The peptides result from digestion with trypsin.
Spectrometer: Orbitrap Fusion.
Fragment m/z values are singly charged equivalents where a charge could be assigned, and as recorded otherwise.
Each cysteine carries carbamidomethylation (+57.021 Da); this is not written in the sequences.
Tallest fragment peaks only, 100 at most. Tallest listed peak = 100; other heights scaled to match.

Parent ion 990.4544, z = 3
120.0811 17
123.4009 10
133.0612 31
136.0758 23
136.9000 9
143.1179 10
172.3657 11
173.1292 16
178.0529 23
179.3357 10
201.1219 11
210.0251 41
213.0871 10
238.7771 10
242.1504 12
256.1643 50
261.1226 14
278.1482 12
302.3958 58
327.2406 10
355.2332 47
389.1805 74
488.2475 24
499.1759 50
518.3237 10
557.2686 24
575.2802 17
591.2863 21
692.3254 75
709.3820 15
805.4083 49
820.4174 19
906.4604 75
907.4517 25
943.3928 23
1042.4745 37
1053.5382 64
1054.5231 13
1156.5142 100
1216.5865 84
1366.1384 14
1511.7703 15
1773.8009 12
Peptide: MDRPEWGAVNPDNGDVYFTLTNNTSR (90%)
PTMs: none | Mass error: +0.1 ppm | Cleavages seen: 9 of 25 | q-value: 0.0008
Peaks accounted for: imm F = 120.0811, imm Y = 136.0758, int(PD) = 213.0871, int(PDNGD) = 499.1759, y5 = 591.2863, y6 = 692.3254, y7 = 805.4083, y8 = 906.4604, b8 = 943.3928, b9 = 1042.4745, y9 = 1053.5382, b10 = 1156.5142, y10 = 1216.5865